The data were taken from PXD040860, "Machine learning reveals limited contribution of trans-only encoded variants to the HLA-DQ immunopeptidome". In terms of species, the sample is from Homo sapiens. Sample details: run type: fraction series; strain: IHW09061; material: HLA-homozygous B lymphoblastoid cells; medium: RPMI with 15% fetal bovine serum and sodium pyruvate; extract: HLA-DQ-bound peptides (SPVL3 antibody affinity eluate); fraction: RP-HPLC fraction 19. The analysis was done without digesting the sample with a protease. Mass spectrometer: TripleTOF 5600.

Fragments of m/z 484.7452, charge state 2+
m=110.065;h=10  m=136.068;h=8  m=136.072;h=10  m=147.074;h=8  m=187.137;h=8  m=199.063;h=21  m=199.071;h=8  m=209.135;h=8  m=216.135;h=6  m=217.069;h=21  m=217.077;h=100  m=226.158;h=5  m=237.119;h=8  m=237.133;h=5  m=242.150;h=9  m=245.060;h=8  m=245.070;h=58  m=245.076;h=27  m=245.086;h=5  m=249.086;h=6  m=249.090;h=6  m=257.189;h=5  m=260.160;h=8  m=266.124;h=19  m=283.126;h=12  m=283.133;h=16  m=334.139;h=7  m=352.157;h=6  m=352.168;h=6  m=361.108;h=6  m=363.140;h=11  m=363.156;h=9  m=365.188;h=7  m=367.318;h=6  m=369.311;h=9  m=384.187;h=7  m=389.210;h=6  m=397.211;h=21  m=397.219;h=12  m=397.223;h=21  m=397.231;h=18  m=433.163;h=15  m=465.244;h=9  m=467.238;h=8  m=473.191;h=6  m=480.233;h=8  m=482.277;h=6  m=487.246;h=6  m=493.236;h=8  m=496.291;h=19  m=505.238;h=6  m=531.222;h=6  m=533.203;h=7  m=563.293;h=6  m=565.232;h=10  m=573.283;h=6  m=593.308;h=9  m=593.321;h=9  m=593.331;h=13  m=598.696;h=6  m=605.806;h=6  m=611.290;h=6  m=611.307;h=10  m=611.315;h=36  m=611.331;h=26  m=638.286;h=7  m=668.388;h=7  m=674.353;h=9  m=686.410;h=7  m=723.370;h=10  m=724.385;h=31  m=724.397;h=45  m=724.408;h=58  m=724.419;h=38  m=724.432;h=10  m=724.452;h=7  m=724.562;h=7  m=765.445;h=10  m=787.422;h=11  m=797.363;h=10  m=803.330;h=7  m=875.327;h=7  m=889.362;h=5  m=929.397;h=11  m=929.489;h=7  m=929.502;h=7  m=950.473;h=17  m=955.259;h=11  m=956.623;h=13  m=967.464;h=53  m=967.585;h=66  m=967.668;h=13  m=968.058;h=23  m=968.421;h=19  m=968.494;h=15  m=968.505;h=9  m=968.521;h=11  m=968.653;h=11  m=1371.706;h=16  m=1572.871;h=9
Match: DELDVHQL
How sure: confident, 99%
Modified residues: none; Matched intensity: 12%; Backbone bonds with an ion: 5 of 7; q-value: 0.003; Source protein: Metastasis-associated in colon cancer protein 1 (MACC1, Q6ZN28); Taxon: Homo sapiens; Measured neutral mass: 967.476 Da; Residues the ladder does not order: D1-E2, Q7-L8
Interpreted peaks: y2 260.160, y3 397.219, y4 496.291, y5 611.315, y6 724.397, b2 245.076, b4 473.191, y2-H2O 242.150, y5-H2O 593.308